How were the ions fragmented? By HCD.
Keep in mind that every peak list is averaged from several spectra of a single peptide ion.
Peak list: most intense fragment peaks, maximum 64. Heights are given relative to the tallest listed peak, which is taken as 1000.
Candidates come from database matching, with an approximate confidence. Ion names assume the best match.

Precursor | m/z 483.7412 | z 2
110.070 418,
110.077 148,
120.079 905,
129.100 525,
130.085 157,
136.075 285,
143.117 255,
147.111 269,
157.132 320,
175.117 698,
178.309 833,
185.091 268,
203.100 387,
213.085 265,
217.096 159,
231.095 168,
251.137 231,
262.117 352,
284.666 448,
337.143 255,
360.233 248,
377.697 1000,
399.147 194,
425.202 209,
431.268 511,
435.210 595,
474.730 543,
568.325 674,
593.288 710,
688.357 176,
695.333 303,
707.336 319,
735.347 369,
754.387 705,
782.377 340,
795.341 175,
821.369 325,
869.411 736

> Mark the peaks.
175.12 = y1 +R, 360.23 = y3 +GK, 431.27 = y4 +A, 568.33 = y5 +H, 284.67 = y5++, 754.39 = y7 +GE, 377.70 = y7++, 869.41 = y8 +D, 435.21 = y8++, 213.09 = b2 +PD, 399.15 = b4 +GE, 185.09 = a2, 474.73 = precursor-H2O++, 110.07 = imm H

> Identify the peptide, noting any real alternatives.
PDGEHAGKR (prob. 99%)